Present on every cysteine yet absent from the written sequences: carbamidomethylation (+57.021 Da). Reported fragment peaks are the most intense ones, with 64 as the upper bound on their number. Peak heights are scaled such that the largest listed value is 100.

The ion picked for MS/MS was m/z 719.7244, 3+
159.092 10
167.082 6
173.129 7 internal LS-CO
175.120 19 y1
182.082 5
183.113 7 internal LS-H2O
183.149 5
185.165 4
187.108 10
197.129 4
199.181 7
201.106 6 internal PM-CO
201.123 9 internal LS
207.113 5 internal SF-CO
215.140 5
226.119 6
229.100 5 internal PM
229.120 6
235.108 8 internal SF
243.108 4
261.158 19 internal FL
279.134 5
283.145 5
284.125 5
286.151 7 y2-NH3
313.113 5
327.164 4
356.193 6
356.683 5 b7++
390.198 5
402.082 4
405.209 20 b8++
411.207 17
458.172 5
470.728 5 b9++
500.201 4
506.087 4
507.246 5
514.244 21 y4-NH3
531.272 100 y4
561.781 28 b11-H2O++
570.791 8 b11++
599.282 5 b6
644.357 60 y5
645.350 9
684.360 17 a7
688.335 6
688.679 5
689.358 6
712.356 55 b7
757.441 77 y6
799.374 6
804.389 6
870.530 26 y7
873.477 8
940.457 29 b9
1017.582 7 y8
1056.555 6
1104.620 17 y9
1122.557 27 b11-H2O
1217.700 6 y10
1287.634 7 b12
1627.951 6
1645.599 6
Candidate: RPACGGLPMLSFLILPMQR
Confidence in the match: 99%
Alternative assignments: nothing close
Molecular formula: C96H161N27O23S3; Error: +4.3 ppm; Share of listed intensity explained: 75%; Bond coverage: 11 of 18; From protein: Rho guanine nucleotide exchange factor 16 (ARHGEF16, Q5VV41); Protein's organism: Homo sapiens

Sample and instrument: The sample was sourced from Homo sapiens. Sample details: material: colon mucosa biopsy (sigmoid); clinical group: healthy control; method: nanoLC C18, Q Exactive Plus, positive DDA, label-free. Enzyme: trypsin. Precursor fragmentation: HCD.